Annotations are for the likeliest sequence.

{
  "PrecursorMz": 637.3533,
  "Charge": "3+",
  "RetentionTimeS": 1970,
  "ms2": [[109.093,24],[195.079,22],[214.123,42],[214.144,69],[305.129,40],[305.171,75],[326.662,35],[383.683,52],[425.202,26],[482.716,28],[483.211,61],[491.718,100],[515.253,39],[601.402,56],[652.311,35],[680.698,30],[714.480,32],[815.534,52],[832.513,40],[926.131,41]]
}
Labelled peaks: 601.402 = y5; 714.480 = y6; 815.534 = y7; 515.253 = b4; 652.311 = b5; 326.662 = b5²⁺; 383.683 = b6²⁺; 491.718 = b8²⁺; 425.202 = b7-H2O²⁺; 482.716 = b8-H2O²⁺; 483.211 = b8-NH3²⁺
Ranking:
1. RQETHNTDITILILSR (very likely)
Modified residues: none
Elemental formula: C81H140N26O27
Precursor mass error: -0.0 ppm
Explained intensity: 57%
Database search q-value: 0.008
Observed mass: 1909.038 Da

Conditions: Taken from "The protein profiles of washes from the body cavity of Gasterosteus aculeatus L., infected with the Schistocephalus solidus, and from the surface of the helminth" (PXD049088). The study's record names Gasterosteus aculeatus and Schistocephalus solidus. Sample details: setting: wild-caught, freshwater lake. The enzyme used for digestion was trypsin. Tandem mass spectra were obtained on Q Exactive HF-X.